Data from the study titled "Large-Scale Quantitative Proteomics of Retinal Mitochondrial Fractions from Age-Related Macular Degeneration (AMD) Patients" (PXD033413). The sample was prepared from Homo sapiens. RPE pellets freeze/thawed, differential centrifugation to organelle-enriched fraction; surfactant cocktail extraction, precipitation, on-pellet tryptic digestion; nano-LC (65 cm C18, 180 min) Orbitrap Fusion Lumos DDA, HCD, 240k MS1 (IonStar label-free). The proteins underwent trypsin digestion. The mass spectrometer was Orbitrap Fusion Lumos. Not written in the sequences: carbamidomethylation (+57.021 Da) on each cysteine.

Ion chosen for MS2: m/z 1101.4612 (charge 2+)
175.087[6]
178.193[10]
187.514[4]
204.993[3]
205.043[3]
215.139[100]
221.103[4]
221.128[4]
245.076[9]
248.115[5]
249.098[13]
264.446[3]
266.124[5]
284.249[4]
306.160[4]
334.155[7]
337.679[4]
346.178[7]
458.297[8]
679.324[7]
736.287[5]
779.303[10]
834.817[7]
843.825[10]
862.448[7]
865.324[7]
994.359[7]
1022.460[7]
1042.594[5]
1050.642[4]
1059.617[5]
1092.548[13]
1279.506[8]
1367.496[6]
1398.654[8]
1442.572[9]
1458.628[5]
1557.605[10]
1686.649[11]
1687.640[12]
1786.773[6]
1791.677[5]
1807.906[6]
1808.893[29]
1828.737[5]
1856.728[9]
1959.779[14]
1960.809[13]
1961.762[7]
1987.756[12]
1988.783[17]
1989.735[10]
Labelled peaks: [(215.139, "y2 +PV"), (346.178, "y3 +M"), (1279.506, "b11"), (1442.572, "b12 +Y"), (1557.605, "b13 +D"), (779.303, "b13(2+)"), (1686.649, "b14 +E"), (843.825, "b14(2+)"), (1856.728, "b16 +VA"), (1987.756, "b17 +M"), (834.817, "b14-H2O(2+)"), (1959.779, "a17"), (1687.640, "b14 iso1")]
Interpretation: ATFDEEEGRDEYDEVAMPV 90%
Formula: C93H136N22O38S
Calculated mass: 2200.9107 Da
Error: -1.3 ppm
Matched intensity: 44%
Backbone bonds with an ion: 6 of 18
Protein match: Band 3 anion transport protein (SLC4A1, P02730)
Residues whose order the peaks leave open: A1-E11, V15-A16, P18-V19